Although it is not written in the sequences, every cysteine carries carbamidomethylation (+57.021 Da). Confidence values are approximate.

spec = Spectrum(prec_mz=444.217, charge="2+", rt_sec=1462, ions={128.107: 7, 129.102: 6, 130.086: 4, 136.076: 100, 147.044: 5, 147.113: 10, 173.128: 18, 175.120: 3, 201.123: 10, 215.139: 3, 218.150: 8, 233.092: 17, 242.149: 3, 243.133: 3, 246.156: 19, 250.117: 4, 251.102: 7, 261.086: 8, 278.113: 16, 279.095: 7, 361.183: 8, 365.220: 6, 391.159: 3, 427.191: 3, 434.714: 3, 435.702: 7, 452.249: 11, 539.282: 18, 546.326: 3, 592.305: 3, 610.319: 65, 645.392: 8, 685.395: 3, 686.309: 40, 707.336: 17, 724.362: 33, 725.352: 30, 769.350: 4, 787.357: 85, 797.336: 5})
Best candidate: YNASSFAK - confident
Modifications: none; Chemical formula: C40H58N10O13; Neutral mass: 886.419 Da
Peak annotations: 129.102 (y1-H2O); 130.086 (y1-NH3); 136.076 (imm. Y); 147.113 (y1); 201.123 (y2-NH3); 218.150 (y2); 250.117 (a2); 261.086 (b2-NH3); 278.113 (b2); 365.220 (y3); 435.702 (precursor-NH3^2); 452.249 (y4); 539.282 (y5); 592.305 (y6-H2O); 610.319 (y6); 707.336 (y7-NH3); 724.362 (y7)

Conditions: Experimental condition: run type: standard. How were the ions fragmented? By HCD. Material: synthetic peptides.